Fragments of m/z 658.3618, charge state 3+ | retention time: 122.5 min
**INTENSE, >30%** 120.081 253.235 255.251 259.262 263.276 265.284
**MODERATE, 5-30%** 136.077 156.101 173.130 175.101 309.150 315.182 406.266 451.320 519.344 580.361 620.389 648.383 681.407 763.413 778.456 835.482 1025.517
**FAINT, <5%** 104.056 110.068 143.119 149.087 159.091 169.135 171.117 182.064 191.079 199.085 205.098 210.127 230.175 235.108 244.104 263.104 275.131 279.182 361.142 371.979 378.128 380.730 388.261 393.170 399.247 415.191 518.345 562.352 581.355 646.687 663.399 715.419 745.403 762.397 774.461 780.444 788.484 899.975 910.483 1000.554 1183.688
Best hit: (+304.21)-TLEDFDLGPTEK(+304.21) 99%
Modifications: a TMTpro tag on the N-terminus and a TMTpro tag on K12
Calculated monoisotopic mass: 1972.0650 Da
Precursor mass error: -0.7 ppm
Bond coverage: 11 of 11
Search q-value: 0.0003
What each peak is: 120.081 = immonium F, 378.128 = int(DFD), 380.730 = y4-H2O++, 406.266 = b1, 451.320 = y1, 519.344 = b2, 562.352 = y2-H2O, 580.361 = y2, 620.389 = a3, 648.383 = b3, 663.399 = y3-H2O, 681.407 = y3, 745.403 = b4-H2O, 763.413 = b4, 778.456 = y4, 835.482 = y5, 910.483 = b5, 1025.517 = b6

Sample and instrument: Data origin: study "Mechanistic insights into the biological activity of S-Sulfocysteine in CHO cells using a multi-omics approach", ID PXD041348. The sample analysed here came from Cricetulus griseus. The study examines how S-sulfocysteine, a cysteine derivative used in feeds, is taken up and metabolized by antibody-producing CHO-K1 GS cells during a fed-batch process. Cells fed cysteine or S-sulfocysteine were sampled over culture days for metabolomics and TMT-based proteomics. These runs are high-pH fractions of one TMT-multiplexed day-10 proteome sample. The proteins were cleaved with trypsin. The instrument was timsTOF Pro.